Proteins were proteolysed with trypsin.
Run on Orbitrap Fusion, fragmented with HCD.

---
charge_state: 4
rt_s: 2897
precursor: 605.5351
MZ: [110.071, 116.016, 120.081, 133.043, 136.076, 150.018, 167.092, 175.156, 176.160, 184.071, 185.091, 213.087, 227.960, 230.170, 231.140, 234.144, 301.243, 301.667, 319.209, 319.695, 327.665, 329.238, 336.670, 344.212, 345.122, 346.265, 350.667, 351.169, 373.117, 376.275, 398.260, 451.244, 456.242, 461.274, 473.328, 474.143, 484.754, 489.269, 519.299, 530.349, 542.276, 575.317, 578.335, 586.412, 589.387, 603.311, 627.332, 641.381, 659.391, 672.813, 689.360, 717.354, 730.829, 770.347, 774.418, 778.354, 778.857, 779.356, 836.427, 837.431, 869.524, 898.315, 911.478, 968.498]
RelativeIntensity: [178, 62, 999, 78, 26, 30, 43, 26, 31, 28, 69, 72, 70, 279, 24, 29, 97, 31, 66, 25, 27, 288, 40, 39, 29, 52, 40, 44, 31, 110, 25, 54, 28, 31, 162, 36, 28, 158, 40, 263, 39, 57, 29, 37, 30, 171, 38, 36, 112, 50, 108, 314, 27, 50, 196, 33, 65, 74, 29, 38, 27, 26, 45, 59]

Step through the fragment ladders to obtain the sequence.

The precursor m/z of 605.5351 at charge 4+ translates to a neutral mass of 2418.111 Da.

y fragments, read from the C-terminus, starting with one water and one proton (19.018):
y1 376.275: +357.257 = K(+229.16)
y2 473.328: +97.053 = P
y3 530.349: +57.021 = G
y4 659.391: +129.042 = E
y5 774.418: +115.027 = D
y6 911.478: +137.060 = H
y7 968.498: +57.020 = G
Mass difference, last y ion to MH+: 1450.62 = a gap that this step does not resolve

The b series goes from the N-terminus, and its starting value is a proton (1.007):
b1 329.238: +328.231 = V with the terminal +229.16
b2 489.269: +160.031 = C(+57.02)
b3 603.311: +114.042 = N
b4 717.354: +114.043 = N

b 717.354 plus y 968.498 differs from the neutral mass plus two protons by 734.27 = a gap that this step does not resolve

Together the steps give (tmt)-VC(cam)NN[734.27]GHDEGPK(tmt), with each open stretch written as its mass.

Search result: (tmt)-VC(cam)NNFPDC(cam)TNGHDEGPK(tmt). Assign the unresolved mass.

FPDC(cam)TN weighs 734.269, for the gap of 734.27.
Peptide mass: 2418.110 Da (calculated).

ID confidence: secure, 99%
What each peak is: [(110.071, "imm(H)"), (120.081, "imm(F)"), (133.043, "imm(C(cam))"), (185.091, "int(PD-CO)"), (213.087, "int(PD)"), (230.170, "whole tag"), (301.243, "a1+"), (329.238, "b1+"), (373.117, "int(PDC(cam))"), (376.275, "y1+"), (456.242, "y6++"), (461.274, "a2+"), (473.328, "y2+"), (484.754, "y7++"), (489.269, "b2+"), (530.349, "y3+"), (575.317, "a3+"), (603.311, "b3+"), (641.381, "y4-H2O+"), (659.391, "y4+"), (689.360, "a4+"), (717.354, "b4+"), (774.418, "y5+"), (778.354, "y12++"), (911.478, "y6+"), (968.498, "y7+")]